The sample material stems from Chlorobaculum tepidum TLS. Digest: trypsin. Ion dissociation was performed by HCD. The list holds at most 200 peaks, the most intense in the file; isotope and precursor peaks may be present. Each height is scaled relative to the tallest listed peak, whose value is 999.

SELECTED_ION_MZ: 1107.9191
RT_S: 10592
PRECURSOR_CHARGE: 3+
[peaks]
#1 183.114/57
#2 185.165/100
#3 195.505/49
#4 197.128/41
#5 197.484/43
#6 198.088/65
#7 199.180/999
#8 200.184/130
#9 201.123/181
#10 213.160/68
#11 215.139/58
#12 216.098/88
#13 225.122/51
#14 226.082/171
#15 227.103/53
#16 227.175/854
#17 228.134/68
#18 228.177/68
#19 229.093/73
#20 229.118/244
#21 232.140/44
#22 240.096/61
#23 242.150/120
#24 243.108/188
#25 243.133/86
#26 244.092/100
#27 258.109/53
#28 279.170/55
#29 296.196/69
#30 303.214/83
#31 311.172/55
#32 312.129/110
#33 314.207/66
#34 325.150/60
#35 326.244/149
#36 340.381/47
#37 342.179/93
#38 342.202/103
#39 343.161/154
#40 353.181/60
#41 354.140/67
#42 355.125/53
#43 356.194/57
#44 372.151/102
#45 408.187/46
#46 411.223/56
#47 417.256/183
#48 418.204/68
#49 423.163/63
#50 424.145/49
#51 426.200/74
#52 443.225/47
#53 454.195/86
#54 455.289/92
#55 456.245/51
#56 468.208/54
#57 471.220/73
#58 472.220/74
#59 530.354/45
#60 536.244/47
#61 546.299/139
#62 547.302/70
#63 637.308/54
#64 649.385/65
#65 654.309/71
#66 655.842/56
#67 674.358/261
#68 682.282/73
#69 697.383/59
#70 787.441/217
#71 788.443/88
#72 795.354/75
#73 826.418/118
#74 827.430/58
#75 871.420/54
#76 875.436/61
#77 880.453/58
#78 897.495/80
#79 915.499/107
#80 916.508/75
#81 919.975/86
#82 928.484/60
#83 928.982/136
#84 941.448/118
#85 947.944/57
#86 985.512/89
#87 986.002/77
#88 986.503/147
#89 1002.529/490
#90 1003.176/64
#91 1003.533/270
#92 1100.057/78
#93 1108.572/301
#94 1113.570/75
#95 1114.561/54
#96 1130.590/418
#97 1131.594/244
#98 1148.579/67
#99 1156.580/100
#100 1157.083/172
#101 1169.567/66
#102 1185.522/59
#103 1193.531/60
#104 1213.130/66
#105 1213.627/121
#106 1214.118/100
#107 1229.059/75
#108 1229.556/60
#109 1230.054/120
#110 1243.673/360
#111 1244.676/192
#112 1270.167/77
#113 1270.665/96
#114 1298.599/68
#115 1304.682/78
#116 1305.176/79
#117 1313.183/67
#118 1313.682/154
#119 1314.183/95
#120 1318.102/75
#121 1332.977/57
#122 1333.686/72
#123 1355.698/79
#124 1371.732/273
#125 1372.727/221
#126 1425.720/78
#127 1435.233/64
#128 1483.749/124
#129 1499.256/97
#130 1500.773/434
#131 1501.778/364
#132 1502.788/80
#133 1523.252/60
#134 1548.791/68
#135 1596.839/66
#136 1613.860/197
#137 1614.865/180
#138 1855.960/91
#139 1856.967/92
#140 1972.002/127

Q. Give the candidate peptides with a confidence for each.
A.
1. LIVENQSLLNNLDNQIEQLQSQLQENRK (99%)

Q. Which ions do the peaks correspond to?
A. {"183.114": "int. SL-H2O", "185.165": "int. IV-CO", "198.088": "int. QS-H2O", "199.180": "a(2)", "200.184": "a(2) M+1", "201.123": "int. SL", "213.160": "int. IV", "215.139": "int. IE-CO", "216.098": "int. QS", "225.122": "int. IE-H2O", "226.082": "int. EN-H2O", "227.175": "b(2)", "228.134": "int. LN", "228.177": "b(2) M+1", "229.093": "int. NN", "229.118": "int. VE", "240.096": "int. EQ-H2O", "242.150": "int. QI", "243.108": "int. NQ", "243.133": "int. IE", "244.092": "int. EN", "258.109": "int. EQ", "296.196": "int. SLL-H2O", "303.214": "y(2)", "314.207": "int. SLL", "325.150": "int. VEN-H2O", "326.244": "b(3)", "342.179": "int. LNN", "342.202": "int. IVE", "343.161": "int. VEN", "354.140": "int. ENQ-H2O", "356.194": "int. NQI", "372.151": "int. ENQ", "417.256": "y(3)", "443.225": "int. NQSL", "455.289": "b(4)", "456.245": "int. IVEN", "471.220": "int. VENQ", "546.299": "y(4)", "547.302": "y(4) M+1", "674.358": "y(5)", "697.383": "b(6)", "787.441": "y(6)", "788.443": "y(6) M+1", "897.495": "b(8)", "915.499": "y(7)", "916.508": "y(7) M+1", "919.975": "y(15)-NH3++", "928.484": "y(15)++", "985.512": "y(8)-NH3", "1002.529": "y(8)", "1003.533": "y(8) M+1", "1113.570": "y(9)-NH3", "1130.590": "y(9)", "1131.594": "y(9) M+1", "1156.580": "y(19)++", "1157.083": "y(19)++ M+1", "1213.130": "y(20)++", "1213.627": "y(20)++ M+1", "1214.118": "y(20)++ M+2", "1243.673": "y(10)", "1244.676": "y(10) M+1", "1313.183": "y(22)++", "1313.682": "y(22)++ M+1", "1314.183": "y(22)++ M+2", "1371.732": "y(11)", "1372.727": "y(11) M+1", "1425.720": "y(24)-NH3++", "1483.749": "y(12)-NH3", "1500.773": "y(12)", "1501.778": "y(12) M+1", "1502.788": "y(12) M+2", "1596.839": "y(13)-NH3", "1613.860": "y(13)", "1614.865": "y(13) M+1", "1855.960": "y(15)", "1856.967": "y(15) M+1"}
Probably mixed in: MVEAIQHPNITVLTYSEVEEVDGYIGNFR (3+), giving y(7) 826.418, y(8) 941.448, y(11) 1298.599, b(12) 1333.686